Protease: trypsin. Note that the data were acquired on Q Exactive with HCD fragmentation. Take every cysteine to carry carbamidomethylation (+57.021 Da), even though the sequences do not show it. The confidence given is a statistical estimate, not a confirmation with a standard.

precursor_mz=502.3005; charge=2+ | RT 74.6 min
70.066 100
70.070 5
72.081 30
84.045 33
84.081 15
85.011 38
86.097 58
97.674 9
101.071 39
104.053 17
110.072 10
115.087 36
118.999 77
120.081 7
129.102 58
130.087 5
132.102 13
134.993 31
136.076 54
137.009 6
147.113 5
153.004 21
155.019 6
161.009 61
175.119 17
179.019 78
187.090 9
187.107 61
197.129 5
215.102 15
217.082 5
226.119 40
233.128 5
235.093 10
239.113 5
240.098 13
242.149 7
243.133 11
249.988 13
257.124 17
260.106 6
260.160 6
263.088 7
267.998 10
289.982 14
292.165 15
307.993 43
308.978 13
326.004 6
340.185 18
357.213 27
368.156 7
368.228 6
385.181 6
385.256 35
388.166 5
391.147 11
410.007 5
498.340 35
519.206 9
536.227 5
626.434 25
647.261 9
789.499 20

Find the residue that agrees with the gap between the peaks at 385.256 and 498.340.
A residue mass of 113.084, that of leucine or isoleucine (L/I), matches the observed gap of 113.084.

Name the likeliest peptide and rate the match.
DVYKIPLR [99%]

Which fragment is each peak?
{"y1": 175.119, "y3": 385.256, "y4": 498.340, "y5": 626.434, "y6": 789.499, "b2": 215.102, "y3-NH3": 368.228, "a2": 187.107, "immonium P": 70.066, "immonium V": 72.081, "immonium K-NH3": 84.081, "immonium L/I": 86.097, "immonium Y": 136.076}
Probably co-isolated: MMQQQPQL, charge 2, m/z 502.24; its peaks: y1 132.102, y2 260.160, b2 263.088, y3 357.213, b3 391.147, b4 519.206, b5 647.261